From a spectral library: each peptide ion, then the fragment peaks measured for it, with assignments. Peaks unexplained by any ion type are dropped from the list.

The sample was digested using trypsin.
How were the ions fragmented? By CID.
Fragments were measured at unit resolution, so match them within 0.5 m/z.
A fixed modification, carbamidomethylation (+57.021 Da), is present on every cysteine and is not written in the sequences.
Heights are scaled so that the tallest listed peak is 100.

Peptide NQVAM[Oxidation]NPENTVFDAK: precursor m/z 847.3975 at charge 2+
<1020.2, 100> [y9]
<1021.1, 68> [y9 iso1]
<480.0, 64> [y4]
<838.5, 57> [p-H2O^2]
<674.0, 53> [b6]
<726.4, 50> [y13^2]
<1134.2, 50> [y10]
<1135.2, 44> [y10 iso1]
<1352.2, 43> [y12]
<1353.2, 43> [y12 iso1]
<342.1, 31> [b3]
<657.0, 30> [b6-NH3]
<1451.3, 27> [y13]
<333.1, 27> [y3]
<680.2, 24> [y6]
<675.0, 24> [b6 iso1]
<579.2, 23> [y5]
<1281.3, 20> [y11]
<794.2, 18> [y7]
Assignment confidence: 99%